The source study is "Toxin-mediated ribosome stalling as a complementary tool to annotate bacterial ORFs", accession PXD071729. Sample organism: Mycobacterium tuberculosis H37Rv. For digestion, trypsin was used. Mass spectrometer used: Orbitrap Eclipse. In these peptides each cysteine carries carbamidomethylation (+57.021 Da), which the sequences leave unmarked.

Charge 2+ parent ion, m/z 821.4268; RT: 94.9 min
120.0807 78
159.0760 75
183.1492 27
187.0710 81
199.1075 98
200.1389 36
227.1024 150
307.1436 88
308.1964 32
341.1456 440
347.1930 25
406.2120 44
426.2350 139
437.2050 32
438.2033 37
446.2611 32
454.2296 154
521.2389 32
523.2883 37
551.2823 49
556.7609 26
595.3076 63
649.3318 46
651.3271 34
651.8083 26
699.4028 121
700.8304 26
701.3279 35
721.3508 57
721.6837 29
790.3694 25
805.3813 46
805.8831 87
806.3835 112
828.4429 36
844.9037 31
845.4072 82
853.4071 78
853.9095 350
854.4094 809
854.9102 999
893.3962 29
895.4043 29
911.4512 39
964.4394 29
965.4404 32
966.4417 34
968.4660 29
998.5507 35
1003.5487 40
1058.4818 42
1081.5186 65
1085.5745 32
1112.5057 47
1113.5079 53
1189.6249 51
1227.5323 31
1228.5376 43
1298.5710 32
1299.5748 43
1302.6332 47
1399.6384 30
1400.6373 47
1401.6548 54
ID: [Gln->pyro-Glu]-QIAFNSGLEPGVVAEK
Certainty: 0.90
Modifications: cyclisation to pyroglutamate on the N-terminus
Chemical formula: C74H116N18O24
Intensity explained: 8%
Cleavages seen: 7 of 15
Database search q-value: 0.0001
Source protein: Chaperonin GroEL 2 (groEL2, P9WPE7)
Observed mass: 1640.839 Da
Stretches of unproven order: Q1-N5, P10-V12, A14-K16
What each peak is: y3 at 347.1930, y4 at 446.2611, y7 at 699.4028, y8 at 828.4429, y10 at 998.5507, y11 at 1085.5745, b7 at 701.3279, y8-NH3^2+ at 406.2120, immonium F at 120.0807
Apparently also in the isolation window: DAIPENLPPLTADFAEDKDVCK (3+, m/z 820.07): b2 at 187.0710, y2 at 307.1436, y4 at 521.2389, y5 at 649.3318, y7 at 893.3962, y8 at 964.4394